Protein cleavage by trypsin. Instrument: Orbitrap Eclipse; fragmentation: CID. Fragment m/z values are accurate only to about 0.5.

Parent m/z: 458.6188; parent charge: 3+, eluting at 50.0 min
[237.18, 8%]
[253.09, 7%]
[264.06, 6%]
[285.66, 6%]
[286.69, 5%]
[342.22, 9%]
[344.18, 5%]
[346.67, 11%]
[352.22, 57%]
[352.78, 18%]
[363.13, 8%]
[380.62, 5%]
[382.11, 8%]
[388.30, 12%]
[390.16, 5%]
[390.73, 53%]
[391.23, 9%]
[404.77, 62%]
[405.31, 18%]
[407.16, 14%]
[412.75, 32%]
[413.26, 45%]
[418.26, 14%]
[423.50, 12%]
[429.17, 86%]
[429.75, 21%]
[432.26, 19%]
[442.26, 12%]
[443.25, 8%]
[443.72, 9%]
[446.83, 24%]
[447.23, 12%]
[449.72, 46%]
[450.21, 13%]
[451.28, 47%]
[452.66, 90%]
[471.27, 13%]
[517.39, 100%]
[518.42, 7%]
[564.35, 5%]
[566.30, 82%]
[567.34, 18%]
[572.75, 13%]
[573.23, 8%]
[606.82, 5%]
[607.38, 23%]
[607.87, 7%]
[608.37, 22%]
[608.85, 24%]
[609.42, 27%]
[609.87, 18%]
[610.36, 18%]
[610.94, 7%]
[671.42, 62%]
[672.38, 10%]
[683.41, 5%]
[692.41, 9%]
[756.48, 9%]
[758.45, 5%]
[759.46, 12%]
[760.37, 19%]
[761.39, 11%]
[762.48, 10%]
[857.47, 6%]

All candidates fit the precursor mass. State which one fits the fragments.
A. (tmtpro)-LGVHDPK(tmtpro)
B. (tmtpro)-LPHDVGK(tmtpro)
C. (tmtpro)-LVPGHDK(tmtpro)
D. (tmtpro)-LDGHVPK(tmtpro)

It is C, (tmtpro)-LVPGHDK(tmtpro). The number of matched b and y ions is 4 for A, 3 for B, 11 for C and 3 for D.

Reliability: 99%
Matched peaks: 517.39 [b2] | 452.66 [parent-H2O^3] | 429.17 [y5^2] | 566.30 [y2] | 671.42 [b4] | 404.77 [b5^2] | 352.22 [y3^2] | 451.28 [y1] | 760.37 [y4] | 567.34 [y2 M+1] | 418.26 [b1] | 761.39 [y4 M+1] | 672.38 [b4 M+1] | 518.42 [b2 M+1] | 857.47 [y5] | 380.62 [y4^2]